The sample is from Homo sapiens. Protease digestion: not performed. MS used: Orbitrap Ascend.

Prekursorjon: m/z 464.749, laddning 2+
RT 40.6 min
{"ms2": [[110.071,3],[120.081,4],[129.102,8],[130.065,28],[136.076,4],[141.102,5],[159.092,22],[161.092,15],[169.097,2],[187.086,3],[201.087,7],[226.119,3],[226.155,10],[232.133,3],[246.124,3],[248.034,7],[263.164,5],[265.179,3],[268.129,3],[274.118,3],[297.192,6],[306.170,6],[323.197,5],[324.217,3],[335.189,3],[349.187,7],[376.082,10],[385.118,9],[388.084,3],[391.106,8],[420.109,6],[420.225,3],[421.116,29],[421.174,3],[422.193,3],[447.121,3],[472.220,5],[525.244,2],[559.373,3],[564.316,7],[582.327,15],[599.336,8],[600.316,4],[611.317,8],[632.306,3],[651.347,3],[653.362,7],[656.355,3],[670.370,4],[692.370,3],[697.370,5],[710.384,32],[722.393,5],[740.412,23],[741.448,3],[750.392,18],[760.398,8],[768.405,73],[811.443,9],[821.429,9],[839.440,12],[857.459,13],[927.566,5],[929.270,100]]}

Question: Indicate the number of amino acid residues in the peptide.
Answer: 9 amino acid residues.

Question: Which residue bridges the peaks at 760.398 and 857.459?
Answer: The distance between the peaks is 97.061, which fits the residue mass of proline (P), 97.053.

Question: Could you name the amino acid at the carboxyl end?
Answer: Alanine, symbol A.

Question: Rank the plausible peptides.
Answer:
#1 APKPTSWAA | 99%

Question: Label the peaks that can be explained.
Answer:
  768.405 b7
  740.412 a7
  159.092 immonium W
  750.392 b7-H2O
  582.327 b6
  161.092 y2
  857.459 y8
  839.440 b8
  821.429 b8-H2O
  811.443 a8
  760.398 y7
  564.316 b6-H2O
  297.192 b3
  697.370 internal PKPTSW
  141.102 a2
  472.220 internal PTSW
  420.225 b8^2+
  632.306 y6
  169.097 b2